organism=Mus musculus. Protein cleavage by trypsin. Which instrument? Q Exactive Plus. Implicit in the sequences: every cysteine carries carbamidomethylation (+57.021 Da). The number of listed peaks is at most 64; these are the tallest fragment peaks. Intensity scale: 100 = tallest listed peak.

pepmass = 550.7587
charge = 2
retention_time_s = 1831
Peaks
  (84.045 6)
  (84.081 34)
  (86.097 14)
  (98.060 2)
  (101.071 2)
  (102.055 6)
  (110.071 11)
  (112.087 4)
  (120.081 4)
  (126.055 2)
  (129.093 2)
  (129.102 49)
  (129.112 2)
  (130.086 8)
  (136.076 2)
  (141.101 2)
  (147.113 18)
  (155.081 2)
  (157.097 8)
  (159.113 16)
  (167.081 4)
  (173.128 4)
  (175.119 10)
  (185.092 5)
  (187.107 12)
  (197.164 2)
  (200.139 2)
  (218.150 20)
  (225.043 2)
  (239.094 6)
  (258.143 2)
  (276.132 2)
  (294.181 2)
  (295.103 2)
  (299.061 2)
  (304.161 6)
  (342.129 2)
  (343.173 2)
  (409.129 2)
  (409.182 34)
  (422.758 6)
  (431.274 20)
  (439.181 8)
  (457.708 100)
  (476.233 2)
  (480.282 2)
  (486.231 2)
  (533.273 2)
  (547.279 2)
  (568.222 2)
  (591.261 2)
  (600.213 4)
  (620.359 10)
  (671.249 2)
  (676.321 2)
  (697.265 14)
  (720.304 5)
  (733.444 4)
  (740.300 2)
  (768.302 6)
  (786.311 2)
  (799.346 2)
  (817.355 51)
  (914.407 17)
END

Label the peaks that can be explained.
147.113 y1 +K, 218.150 y2 +A, 476.233 y4 +EE, 591.261 y5 +D, 720.304 y6 +E, 817.355 y7 +P, 409.182 y7++, 914.407 y8 +P, 457.708 y8++, 187.107 b2 +VS, 129.102 y1-H2O, 130.086 y1-NH3, 200.139 y2-H2O, 799.346 y7-H2O, 159.113 a2, 157.097 internal SP-CO, 167.081 internal SP-H2O, 185.092 internal SP, 342.129 internal PED, 439.181 internal PPED, 568.222 internal PPEDE, 600.213 internal PEDEE, 671.249 internal PEDEEA, 697.265 internal PPEDEE, 84.045 imm. E-H2O, 84.081 imm. K-NH3, 102.055 imm. E

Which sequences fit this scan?
VSPPEDEEAK
Match probability: 99%
Other candidates: none found

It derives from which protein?
SURP and G-patch domain-containing protein 1 (Sugp1, Q8CH02), residues 251 to 260.

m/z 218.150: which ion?
Assignment for m/z 218.150: y2, i.e. the last 2 residues (AK), charge 1+.

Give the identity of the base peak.
m/z 457.708 corresponds to y8++, i.e. the last 8 residues (PPEDEEAK), charge 2+.

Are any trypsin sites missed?
There are none.